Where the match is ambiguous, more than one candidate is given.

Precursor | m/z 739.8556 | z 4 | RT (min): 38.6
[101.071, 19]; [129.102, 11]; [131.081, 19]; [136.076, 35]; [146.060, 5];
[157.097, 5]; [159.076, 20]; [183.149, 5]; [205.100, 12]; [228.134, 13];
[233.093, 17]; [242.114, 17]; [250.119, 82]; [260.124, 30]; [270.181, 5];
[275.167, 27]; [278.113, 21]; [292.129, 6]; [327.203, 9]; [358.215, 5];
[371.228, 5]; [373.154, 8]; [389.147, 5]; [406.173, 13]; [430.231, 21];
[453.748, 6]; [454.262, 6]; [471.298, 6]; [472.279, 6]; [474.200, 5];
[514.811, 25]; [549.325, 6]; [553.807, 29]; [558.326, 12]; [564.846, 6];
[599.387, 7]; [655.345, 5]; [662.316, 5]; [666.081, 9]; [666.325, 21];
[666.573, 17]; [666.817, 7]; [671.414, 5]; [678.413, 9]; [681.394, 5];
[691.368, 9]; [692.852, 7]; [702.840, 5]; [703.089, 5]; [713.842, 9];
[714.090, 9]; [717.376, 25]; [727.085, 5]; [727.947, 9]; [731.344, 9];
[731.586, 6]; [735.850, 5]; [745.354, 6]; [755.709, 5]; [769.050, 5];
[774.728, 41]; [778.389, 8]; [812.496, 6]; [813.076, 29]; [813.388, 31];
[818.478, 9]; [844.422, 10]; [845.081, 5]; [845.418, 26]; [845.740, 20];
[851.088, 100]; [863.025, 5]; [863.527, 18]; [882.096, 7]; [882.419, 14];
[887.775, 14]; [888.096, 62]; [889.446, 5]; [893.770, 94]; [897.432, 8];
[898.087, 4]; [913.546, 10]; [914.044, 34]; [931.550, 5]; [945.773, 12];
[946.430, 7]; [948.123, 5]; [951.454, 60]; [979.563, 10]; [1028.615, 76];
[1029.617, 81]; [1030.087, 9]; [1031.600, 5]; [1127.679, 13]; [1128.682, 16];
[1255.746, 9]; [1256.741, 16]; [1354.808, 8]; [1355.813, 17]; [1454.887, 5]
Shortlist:
  NYQNDGDSVYRLFYDTVKGGDFRAR (99%)
Theoretical neutral mass: 2955.3900 Da
Intensity explained: 34%
Backbone bonds with an ion: 12 of 24
Protein: succinate dehydrogenase (Amuc_0985, B2UQS9)
Protein positions: 93-117
Taxon: Akkermansia muciniphila
Fragment matches: y4 (549.325), y4++ (275.167), y7 (778.389), y8++ (453.748), y10++ (553.807), y12++ (692.852), y16+++ (655.345), y18+++ (717.376), y20+++ (774.728), y21+++ (813.076), y22+++ (851.088), y23+++ (893.770), y24+++ (948.123), b2 (278.113), b3 (406.173), b3-NH3 (389.147), a2 (250.119), imm. Q (101.071), imm. Y (136.076)
Likely also present: SATMTTGLVVQVPLFIKPGEK/3 at m/z 739.42, with b2 (159.076), b3 (260.124), y4 (430.231), y5 (558.326), y7 (818.478), y9 (1028.615), y10 (1127.679), y11 (1255.746), y12 (1354.808)

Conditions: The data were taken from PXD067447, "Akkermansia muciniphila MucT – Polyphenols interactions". Organism(s): Akkermansia muciniphila ATCC BAA-835. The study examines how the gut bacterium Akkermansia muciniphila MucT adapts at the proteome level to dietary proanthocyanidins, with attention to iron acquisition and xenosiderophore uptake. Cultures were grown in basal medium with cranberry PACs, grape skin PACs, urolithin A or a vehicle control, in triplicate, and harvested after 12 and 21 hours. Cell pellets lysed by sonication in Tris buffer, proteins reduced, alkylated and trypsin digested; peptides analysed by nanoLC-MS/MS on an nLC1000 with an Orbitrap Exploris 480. Sample details: strain: MucT (ATCC BAA-835); material: cells; medium: basal medium; treatment: vehicle control; time: 12 h. Peptides were generated by digestion with trypsin. Note that the data were acquired on Orbitrap Exploris 480 with HCD fragmentation.